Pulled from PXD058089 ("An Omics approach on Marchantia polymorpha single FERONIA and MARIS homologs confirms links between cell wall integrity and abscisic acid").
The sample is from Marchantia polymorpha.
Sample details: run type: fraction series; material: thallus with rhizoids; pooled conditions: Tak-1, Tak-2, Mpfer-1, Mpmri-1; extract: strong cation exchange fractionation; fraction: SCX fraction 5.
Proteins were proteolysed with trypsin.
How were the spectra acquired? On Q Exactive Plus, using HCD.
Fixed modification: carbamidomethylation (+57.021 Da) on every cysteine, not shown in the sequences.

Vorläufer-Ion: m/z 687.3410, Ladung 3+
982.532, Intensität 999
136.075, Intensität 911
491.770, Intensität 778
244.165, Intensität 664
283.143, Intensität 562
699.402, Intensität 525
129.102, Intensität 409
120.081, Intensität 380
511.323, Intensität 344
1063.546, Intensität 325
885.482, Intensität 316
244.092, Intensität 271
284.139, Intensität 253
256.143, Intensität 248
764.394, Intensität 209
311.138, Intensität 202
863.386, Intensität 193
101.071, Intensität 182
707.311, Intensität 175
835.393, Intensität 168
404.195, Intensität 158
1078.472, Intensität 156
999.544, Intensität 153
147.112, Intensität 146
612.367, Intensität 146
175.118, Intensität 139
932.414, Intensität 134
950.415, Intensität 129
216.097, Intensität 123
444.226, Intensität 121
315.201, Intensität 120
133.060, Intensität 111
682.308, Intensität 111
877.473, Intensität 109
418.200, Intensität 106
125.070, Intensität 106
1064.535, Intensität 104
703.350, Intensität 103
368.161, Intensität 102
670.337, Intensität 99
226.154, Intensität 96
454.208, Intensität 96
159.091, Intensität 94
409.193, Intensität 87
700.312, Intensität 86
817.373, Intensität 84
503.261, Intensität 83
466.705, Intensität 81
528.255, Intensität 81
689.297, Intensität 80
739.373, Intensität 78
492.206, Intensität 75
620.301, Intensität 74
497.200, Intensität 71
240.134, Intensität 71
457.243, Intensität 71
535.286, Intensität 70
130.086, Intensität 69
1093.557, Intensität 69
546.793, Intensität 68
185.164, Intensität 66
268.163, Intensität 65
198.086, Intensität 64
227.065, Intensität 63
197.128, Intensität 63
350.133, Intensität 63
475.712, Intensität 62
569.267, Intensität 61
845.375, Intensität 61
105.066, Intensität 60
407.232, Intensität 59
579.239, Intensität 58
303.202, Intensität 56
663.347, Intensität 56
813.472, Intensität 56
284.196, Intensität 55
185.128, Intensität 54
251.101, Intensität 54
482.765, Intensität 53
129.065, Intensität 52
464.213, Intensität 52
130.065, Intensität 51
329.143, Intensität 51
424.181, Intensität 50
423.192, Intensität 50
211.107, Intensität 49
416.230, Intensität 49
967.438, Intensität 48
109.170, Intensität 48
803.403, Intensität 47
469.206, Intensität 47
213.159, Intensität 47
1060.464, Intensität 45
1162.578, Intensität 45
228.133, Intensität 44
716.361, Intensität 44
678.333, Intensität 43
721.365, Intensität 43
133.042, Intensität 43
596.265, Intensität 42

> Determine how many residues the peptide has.
Residue count: 19.

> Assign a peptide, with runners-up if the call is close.
DQKPSGSYSQPWSTPVAPK (high)

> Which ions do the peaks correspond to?
mz,ion
101.071,immonium Q
129.102,y1-H2O
130.086,y1-NH3
136.075,immonium Y
147.112,y1
159.091,immonium W
197.128,internal-PV
216.097,a2
226.154,y2-H2O
227.065,b2-NH3
244.092,b2
244.165,y2
251.101,internal-SY
256.143,internal-PW-CO
268.163,internal-PVA
284.139,internal-PW
315.201,y3
329.143,internal-PSGS
423.192,b8-H2O++
466.705,b9-H2O++
475.712,b9++
482.765,y9-H2O++
491.770,y9++
492.206,internal-PSGSY
511.323,y5
546.793,y10-H2O++
569.267,internal-PWSTP
579.239,internal-PSGSYS
596.265,b6-NH3
612.367,y6
682.308,b7-H2O
699.402,y7
835.393,a8
845.375,b8-H2O
863.386,b8
885.482,y8
932.414,b9-H2O
950.415,b9
982.532,y9
1060.464,b10-H2O
1078.472,b10
1093.557,y10-NH3
Likely interfering peptide: FYGEITQQM(+15.99)LK, 2+, precursor 687.34. Ions: b2 311.138, b3 368.161, y3 407.232, b4 497.200, y4 535.286, y5 663.347, y6 764.394, y7 877.473, y9 1063.546